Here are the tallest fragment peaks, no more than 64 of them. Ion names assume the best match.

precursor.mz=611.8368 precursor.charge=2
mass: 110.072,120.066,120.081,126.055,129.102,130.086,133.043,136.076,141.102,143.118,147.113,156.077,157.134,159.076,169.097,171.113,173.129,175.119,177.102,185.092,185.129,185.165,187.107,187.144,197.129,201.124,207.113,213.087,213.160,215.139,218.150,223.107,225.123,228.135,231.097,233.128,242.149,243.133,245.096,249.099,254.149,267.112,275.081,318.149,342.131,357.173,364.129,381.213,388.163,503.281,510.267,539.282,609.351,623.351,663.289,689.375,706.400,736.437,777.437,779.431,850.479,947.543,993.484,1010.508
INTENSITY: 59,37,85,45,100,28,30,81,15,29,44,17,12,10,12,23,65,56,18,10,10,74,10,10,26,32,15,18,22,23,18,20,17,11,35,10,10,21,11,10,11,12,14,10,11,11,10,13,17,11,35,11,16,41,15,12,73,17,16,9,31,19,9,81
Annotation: 175.119 [y1]; 510.267 [y4]; 623.351 [y5]; 736.437 [y6]; 850.479 [y7]; 1010.508 [y8]; 213.160 [b2]; 993.484 [y8-17]; 185.165 [a2]; 388.163 [int(C(+57.02)NL)]; 133.043 [C(cam) immonium]; 136.076 [Y immonium]
Assignment: IVC(+57.02)NLLTYAR
How sure: 0.99
Chemical formula: C54H91N15O15S | Theoretical neutral mass: 1221.6540 Da | Precursor error: +4.1 ppm | Cleavages seen: 6 of 9 | Order not shown by the fragments: I1-V2, T7-A9

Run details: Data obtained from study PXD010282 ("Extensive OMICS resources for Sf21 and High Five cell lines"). Species listed for the study: Spodoptera frugiperda and Trichoplusia ni. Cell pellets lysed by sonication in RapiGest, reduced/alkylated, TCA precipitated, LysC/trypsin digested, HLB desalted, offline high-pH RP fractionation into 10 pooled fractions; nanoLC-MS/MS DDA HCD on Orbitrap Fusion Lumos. The sample: strain: Sf21; material: cells; extract: tryptic peptides, high pH reversed-phase prefractionated; method: MaxQuant Andromeda peak list, HCD FTMS. Digestion of the proteins employed trypsin. Charge deconvolution was applied to those fragments whose charge was readable.